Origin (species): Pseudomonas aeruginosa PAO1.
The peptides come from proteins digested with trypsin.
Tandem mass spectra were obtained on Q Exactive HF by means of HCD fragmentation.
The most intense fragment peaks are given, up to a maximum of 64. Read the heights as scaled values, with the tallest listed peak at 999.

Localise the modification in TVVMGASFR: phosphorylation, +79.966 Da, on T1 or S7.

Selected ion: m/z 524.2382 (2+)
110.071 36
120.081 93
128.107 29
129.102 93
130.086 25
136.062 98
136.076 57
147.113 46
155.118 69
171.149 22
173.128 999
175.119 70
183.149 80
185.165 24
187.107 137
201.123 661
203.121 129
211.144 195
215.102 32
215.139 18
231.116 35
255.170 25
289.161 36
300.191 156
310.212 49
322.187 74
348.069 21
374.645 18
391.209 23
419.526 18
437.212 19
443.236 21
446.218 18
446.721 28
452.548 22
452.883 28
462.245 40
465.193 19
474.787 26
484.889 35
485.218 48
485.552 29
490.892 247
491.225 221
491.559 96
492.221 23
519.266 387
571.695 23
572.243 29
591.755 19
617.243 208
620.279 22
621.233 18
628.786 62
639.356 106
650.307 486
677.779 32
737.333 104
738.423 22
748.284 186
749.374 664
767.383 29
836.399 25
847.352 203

Site: S7. Peptide: TVVMGAS[Phospho]FR. Judged by b2 at 201.123, y5 at 617.243 and y7 at 847.352, the fit is to S7 and not to T1.

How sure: 99%
What each peak is: imm. F at 120.081, a2 at 173.128, y1 at 175.119, b2 at 201.123, int VM-CO at 203.121, int VM at 231.116, b3 at 300.191, y2 at 322.187, y6 2+ at 374.645, y3-H3PO4 at 391.209, y4-H3PO4 at 462.245, y5-H3PO4 at 519.266, y5 at 617.243, y6-H3PO4 at 650.307, y6 at 748.284, y7-H3PO4 at 749.374, y7 at 847.352